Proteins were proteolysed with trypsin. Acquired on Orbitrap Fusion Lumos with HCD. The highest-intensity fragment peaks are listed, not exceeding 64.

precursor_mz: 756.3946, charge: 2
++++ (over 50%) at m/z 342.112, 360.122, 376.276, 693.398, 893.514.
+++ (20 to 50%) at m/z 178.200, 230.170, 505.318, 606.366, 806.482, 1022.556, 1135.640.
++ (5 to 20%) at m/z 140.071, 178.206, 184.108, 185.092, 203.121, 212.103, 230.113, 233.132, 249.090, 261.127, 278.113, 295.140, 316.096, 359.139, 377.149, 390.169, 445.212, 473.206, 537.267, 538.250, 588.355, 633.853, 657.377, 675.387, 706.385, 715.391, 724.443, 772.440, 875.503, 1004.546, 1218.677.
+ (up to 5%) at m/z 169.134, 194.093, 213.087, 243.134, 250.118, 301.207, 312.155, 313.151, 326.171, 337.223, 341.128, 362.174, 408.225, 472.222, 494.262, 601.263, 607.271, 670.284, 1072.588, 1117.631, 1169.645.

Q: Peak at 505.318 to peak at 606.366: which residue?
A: The two peaks differ by 101.048; this matches threonine (T), residue mass 101.048.

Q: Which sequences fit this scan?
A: QTM[+15.9949]LESLSTEK[+229.1629]
Assignment confidence: confident
Next best: -

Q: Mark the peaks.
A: 212.103 b2-H2O | 213.087 b2-NH3 | 230.113 b2 | 230.170 cleaved tag | 233.132 M[+15.9949]L-CO internal | 243.134 LE internal | 249.090 TM[+15.9949] internal | 261.127 M[+15.9949]L internal | 313.151 b3-CH4SO | 359.139 b3-H2O | 360.122 b3-NH3 | 362.174 TM[+15.9949]L internal | 376.276 y1 | 377.149 b3 | 390.169 M[+15.9949]LE internal | 472.222 b4-H2O | 473.206 b4-NH3 | 505.318 y2 | 588.355 y3-H2O | 601.263 b5-H2O | 606.366 y3 | 675.387 y4-H2O | 693.398 y4 | 806.482 y5 | 875.503 y6-H2O | 893.514 y6 | 1004.546 y7-H2O | 1022.556 y7 | 1117.631 y8-H2O | 1135.640 y8 | 1218.677 y9-CH4SO

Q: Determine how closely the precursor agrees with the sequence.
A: From the calculated m/z, 756.3949, an error of -0.3 ppm follows.

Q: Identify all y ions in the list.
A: y1, y2, y3, y4, y5, y6, y7 and y8.